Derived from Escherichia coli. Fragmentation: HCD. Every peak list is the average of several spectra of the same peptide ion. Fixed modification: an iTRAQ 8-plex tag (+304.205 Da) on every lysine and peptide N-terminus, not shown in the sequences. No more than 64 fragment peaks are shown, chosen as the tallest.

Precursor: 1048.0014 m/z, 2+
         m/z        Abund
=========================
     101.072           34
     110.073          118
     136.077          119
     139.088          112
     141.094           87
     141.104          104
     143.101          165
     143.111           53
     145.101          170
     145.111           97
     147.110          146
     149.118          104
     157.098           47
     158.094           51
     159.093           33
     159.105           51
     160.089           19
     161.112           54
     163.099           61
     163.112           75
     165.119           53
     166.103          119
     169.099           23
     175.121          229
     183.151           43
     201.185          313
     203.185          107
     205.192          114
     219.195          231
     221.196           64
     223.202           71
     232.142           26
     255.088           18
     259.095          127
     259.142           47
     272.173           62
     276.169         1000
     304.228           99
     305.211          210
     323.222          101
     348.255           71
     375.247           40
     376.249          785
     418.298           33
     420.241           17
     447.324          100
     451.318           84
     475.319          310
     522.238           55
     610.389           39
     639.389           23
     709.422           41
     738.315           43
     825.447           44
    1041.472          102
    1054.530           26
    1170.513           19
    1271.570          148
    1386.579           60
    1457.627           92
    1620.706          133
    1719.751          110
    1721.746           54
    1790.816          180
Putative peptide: AVYADTEGFVSEMDTR (firm, 99%)
Modifications: only the fixed ones
Chemical formula: C83[13C]7H139N22[15N]O32S
Monoisotopic mass: 2093.9882 Da
Explained intensity: 51%
Cleavages seen: 11 of 15
Protein: Thymidine phosphorylase (deoA, P07650)
Protein's organism: Escherichia coli
Stretches of unproven order: G8-V10, S11-E12, M13-D14
Labelled peaks: 276.169: y2, 376.249: b1, 475.319: b2, 175.121: y1, 305.211: tag ion, 1271.570: y11, 1620.706: y14, 136.077: imm. Y, 1719.751: y15, 1041.472: y9, 447.324: a2, 1457.627: y13, 348.255: a1, 1386.579: y12, 522.238: y4, 158.094: y1-17, 259.142: y2-17, 738.315: y6, 709.422: b4, 610.389: a3, 1054.530: b7, 1170.513: y10